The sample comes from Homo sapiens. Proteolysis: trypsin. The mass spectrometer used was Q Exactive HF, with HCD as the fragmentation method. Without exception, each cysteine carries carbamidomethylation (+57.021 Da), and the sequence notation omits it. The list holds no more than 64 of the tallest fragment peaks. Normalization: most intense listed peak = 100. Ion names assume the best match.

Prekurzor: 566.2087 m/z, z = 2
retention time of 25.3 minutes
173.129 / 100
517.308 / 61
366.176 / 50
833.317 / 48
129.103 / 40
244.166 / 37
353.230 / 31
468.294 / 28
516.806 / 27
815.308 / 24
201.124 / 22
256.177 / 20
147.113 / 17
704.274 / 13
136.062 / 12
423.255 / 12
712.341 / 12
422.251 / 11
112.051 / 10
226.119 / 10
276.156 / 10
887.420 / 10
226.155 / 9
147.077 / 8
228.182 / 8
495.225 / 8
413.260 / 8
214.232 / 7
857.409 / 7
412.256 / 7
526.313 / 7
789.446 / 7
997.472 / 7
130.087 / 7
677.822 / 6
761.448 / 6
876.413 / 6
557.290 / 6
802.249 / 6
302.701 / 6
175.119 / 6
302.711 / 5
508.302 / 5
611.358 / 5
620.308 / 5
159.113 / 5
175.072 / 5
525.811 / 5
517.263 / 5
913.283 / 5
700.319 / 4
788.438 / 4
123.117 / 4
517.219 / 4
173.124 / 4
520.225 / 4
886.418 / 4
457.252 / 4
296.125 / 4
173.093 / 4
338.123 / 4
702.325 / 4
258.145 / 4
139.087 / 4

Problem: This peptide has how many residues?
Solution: It contains 9 residues.

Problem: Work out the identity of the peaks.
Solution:
147.113,y1
276.156,y2
520.225,y4
201.124,b2
129.103,y1-H2O
130.087,y1-NH3
258.145,y2-H2O
833.317,y7-H3PO4
913.283,y7-H2O
173.129,a2
517.219,precursor-H3PO4²⁺

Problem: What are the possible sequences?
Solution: LSDS(+79.97)EDEEK
Probability correct: 0.98

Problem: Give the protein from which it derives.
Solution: Protein IWS1 homolog (IWS1, Q96ST2), residues 397 to 405; number of other genes with the same peptide: 1.